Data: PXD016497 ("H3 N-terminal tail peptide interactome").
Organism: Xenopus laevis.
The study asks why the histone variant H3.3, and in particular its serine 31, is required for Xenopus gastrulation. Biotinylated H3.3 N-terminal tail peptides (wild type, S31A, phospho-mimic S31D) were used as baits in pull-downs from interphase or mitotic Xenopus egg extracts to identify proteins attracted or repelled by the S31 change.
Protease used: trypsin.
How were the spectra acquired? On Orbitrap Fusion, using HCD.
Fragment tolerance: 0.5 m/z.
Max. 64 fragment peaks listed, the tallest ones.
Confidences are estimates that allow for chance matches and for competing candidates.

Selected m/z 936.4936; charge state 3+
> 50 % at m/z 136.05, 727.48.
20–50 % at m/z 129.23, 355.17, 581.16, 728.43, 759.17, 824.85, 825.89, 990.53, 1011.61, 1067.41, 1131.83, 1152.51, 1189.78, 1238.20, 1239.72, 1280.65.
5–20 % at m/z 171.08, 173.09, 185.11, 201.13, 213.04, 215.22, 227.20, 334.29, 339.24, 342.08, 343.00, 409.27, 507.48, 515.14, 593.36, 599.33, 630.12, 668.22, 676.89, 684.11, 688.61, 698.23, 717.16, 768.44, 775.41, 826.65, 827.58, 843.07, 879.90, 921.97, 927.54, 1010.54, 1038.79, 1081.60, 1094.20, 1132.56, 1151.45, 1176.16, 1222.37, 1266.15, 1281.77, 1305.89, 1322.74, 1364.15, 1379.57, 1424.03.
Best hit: LGYPDEGPYDAIHVGAAAAIVPQELLK, 99%
Calculated monoisotopic mass: 2806.4541 Da
Mass error: +1.7 ppm
Explained intensity: 40%
Backbone bonds with an ion: 12 of 26
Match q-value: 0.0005
Source protein: Protein-L-isoaspartate O-methyltransferase (XB5997770.L, A0A1L8FB13)
Location: 181-207
Precursor neutral mass: 2806.459 Da
Order not fixed by the main ion series: L1-G2, P4-D5, Y9-I12, H13-V14, G15-A16, A19-V21, P22-K27
Fragment ions:
727.48	y6
1010.54	y9
1081.60	y10
1152.51	y11
1280.65	y13
759.17	y15^2
990.53	y19^2
1038.79	y20^2
1067.41	y21^2
1131.83	y22^2
825.89	y24^3
879.90	y25^3
171.08	b2
355.17	y3-H2O
136.05	imm(Y)
728.43	y6 iso1
1281.77	y13 iso1